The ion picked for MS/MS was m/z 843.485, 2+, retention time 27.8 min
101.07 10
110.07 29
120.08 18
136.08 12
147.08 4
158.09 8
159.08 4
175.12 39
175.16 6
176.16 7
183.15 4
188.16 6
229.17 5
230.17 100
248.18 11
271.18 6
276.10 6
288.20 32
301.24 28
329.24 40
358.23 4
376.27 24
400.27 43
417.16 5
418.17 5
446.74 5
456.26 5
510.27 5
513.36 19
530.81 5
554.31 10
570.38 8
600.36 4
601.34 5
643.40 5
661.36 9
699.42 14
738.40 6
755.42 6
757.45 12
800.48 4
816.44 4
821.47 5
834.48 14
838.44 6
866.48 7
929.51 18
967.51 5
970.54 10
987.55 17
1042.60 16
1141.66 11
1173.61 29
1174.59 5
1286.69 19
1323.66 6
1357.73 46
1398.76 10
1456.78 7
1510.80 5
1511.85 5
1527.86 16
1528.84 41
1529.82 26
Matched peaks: y1 = 175.12, y2 = 288.20, y6 = 757.45, y8 = 987.55, y10 = 1173.61, y11 = 1286.69, y12 = 1357.73, b1 = 329.24, b2 = 400.27, b3 = 513.36, b4 = 570.38, b5 = 699.42, b7 = 929.51, b8 = 1042.60, b9 = 1141.66, b11 = 1398.76, b12 = 1511.85, y1-NH3 = 158.09, y2-NH3 = 271.18, a1 = 301.24, precursor-H2O²⁺ = 834.48, internal GETE = 417.16, Imm-Q = 101.07, tag ion = 230.17
Top candidate: [TMT6plex]-VALGETELVQEIR
Confidence in the match: high, 99%
Molecular formula: C71[13C]4H129N18[15N]O24; Theoretical neutral mass: 1684.9562 Da; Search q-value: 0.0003; Residues whose order the peaks leave open: T6-E7, Q10-E11

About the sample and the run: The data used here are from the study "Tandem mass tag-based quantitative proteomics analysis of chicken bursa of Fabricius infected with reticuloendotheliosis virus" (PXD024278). Source species: Gallus gallus. The study examines how reticuloendotheliosis virus infection changes the proteome of the chicken bursa of Fabricius over time. Uninfected control chickens were compared with chickens 7, 14, 21 and 28 days after intraperitoneal infection, three chickens per group, using TMT labelling with all groups pooled in each multiplexed set. Sample details: strain: specific-pathogen-free chicken; material: bursa of Fabricius; fraction: 5. Proteins were cut into peptides with trypsin. The peptide ions were fragmented by HCD; the mass spectrometer was Q Exactive Plus.